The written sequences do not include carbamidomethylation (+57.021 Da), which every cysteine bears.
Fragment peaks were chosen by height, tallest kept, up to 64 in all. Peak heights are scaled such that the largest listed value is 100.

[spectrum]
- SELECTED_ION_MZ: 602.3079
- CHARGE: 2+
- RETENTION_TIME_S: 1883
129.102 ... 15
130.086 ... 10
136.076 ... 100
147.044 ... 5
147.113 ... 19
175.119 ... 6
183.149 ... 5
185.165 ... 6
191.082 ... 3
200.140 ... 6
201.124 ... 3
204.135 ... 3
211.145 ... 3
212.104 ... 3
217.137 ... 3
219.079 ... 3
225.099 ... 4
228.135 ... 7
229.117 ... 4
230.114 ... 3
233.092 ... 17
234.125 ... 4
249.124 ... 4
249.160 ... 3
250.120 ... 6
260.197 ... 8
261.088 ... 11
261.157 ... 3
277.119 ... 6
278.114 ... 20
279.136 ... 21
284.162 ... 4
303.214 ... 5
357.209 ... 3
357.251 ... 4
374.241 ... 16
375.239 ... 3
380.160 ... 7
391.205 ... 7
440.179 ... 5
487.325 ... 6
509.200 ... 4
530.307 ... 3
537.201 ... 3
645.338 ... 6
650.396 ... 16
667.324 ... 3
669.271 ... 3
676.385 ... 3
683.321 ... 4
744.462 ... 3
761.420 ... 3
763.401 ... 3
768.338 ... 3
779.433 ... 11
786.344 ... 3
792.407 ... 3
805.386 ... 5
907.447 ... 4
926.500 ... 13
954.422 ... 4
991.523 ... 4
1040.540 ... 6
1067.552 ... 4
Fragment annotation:
147.113	y1 +K
260.197	y2 +I
374.241	y3 +N
487.325	y4 +I
779.433	y6 +EY
926.500	y7 +F
1040.540	y8 +N
278.114	b2 +YN
129.102	y1-H2O
130.086	y1-NH3
761.420	y6-H2O
261.088	b2-NH3
537.201	b4-NH3
250.120	a2
200.140	internal IN-CO
228.135	internal IN
249.124	internal FE-CO
277.119	internal FE
136.076	imm Y
Best hit: YNFEYINIK - secure
Intensity explained: 55%
Bond coverage: 7 of 8
Measured neutral mass: 1202.601 Da
Order not shown by the fragments: E4-Y5

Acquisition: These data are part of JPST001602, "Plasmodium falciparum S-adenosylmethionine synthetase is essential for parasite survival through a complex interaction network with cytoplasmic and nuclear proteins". Experimental condition: organism: Plasmodium falciparum; strain: NF54; extract: streptavidin pull-down of biotinylated proteins; method: nanoLC-MS/MS Orbitrap Exploris 480 DDA positive mode. The proteins had been digested by trypsin. These are HCD spectra.